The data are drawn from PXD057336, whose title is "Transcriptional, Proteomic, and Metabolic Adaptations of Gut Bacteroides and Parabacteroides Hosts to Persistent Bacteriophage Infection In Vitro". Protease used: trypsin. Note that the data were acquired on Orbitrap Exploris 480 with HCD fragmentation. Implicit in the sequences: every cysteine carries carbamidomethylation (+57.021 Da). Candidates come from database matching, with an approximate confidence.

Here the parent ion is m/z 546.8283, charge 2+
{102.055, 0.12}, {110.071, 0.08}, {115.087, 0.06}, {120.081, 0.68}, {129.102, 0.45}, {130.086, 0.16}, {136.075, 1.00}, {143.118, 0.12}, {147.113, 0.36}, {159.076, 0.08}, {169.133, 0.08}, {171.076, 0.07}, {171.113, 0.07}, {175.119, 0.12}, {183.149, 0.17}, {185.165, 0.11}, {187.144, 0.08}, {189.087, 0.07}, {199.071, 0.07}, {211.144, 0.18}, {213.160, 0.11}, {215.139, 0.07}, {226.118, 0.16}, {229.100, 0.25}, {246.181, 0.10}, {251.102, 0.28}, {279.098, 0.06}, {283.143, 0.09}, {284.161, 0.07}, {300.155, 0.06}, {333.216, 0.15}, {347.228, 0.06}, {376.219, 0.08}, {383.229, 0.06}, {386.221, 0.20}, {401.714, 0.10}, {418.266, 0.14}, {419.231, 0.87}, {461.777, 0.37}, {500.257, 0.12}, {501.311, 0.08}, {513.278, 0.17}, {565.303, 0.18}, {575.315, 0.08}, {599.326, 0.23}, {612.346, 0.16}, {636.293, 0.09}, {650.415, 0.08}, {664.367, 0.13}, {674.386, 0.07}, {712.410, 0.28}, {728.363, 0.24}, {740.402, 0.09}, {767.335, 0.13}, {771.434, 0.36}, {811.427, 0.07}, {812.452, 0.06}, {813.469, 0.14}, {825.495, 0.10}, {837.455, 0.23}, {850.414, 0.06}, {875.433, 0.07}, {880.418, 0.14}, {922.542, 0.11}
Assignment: GLPLIVTSHR (prob. 45%) / GLPIIVTSHR (prob. 45%)
The I/L forms fit the peaks equally well.
Measured neutral mass: 1091.642 Da
Explained peaks (first sequence): imm H (110.071), a2 (143.118), b2 (171.113), y1 (175.119), y8++ (461.777), y4 (500.257), y5 (599.326), y6 (712.410), y7 (825.495), y8 (922.542)
Probably co-isolated: ESFYM[Oxidation]ASLK, 2+, precursor 546.26. Ions: y1 (147.113), y3 (347.228), y4 (418.266), y5 (565.303), y6 (728.363), y7 (875.433)